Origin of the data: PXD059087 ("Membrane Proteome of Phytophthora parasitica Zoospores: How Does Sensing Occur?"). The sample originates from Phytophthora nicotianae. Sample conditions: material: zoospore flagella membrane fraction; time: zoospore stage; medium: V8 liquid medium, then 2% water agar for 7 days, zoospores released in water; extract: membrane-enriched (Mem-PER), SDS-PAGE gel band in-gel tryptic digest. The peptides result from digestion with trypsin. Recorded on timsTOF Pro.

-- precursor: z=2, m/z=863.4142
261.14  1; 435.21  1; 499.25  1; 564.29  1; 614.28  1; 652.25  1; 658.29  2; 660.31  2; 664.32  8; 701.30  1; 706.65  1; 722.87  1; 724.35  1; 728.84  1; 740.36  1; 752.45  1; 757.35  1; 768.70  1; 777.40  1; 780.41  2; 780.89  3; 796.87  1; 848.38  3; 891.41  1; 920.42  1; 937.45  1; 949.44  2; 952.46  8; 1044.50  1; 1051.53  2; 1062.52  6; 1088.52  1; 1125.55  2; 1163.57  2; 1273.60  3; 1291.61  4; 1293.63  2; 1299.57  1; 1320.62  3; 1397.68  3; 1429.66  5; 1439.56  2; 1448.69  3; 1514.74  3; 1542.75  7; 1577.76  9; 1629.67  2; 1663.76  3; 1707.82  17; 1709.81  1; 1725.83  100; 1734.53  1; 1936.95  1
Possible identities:
1. SKPEGDSFTITQSSLE (99%)
Elemental formula: C73H116N18O30
Calculated mass: 1724.8105 Da
Error: +2.0 ppm
Cleavages seen: 9 of 15
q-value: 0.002
Order not fixed by the main ion series: S1-G5, L15-E16
Marked peaks: 261.14 is y2, 435.21 is y4, 499.25 is b5, 614.28 is b6, 664.32 is y6, 701.30 is b7, 724.35 is b14-H2O^2+, 777.40 is y7, 780.89 is b15-H2O^2+, 848.38 is b8, 949.44 is b9, 1044.50 is b10-H2O, 1062.52 is b10, 1163.57 is b11, 1273.60 is b12-H2O, 1291.61 is b12, 1448.69 is b14-NH3, 1725.83 is p